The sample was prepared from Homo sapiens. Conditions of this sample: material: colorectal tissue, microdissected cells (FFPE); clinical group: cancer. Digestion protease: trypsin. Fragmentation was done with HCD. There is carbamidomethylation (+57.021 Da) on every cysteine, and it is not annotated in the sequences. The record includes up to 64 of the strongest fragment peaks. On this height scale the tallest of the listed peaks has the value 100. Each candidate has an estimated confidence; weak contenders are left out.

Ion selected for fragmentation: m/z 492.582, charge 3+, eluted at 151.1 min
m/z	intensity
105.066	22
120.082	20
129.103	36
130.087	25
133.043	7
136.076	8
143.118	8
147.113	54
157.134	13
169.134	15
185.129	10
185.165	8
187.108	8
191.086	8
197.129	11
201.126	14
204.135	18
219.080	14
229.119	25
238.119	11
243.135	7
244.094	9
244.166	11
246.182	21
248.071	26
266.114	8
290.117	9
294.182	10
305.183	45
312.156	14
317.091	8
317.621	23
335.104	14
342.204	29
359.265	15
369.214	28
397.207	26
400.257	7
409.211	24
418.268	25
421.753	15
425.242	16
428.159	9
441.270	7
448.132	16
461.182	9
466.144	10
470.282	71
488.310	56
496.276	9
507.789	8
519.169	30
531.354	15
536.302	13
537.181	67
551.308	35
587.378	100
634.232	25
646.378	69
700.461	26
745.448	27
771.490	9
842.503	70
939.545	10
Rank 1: SCSMAPPVDLLTGK
Confidence: 99%
Mods: only the fixed ones
Theoretical neutral mass: 1474.7160 Da
Backbone bonds with an ion: 12 of 13
Order not shown by the fragments: S1-C2
Explained peaks:
129.10 y_1-H2O
130.09 y_1-NH3
133.04 Imm-C(cam)
147.11 y_1
169.13 internal-PV-CO
187.11 y_2-NH3
191.09 internal-SM-CO
197.13 internal-PV
201.13 y_4-NH3++
204.14 y_2
219.08 internal-SM
229.12 internal-DL
248.07 b_2
290.12 internal-SMA
294.18 internal-PPV
305.18 y_3
312.16 internal-PVD
317.09 b_3-H2O
335.10 b_3
342.20 internal-DLL
400.26 y_4-H2O
409.21 internal-PPVD
418.27 y_4
421.75 y_8++
425.24 internal-PVDL
441.27 internal-VDLL
448.13 b_4-H2O
466.14 b_4
470.28 y_9++
519.17 b_5-H2O
531.35 y_5
537.18 b_5
634.23 b_6
646.38 y_6
745.45 y_7
842.50 y_8
939.55 y_9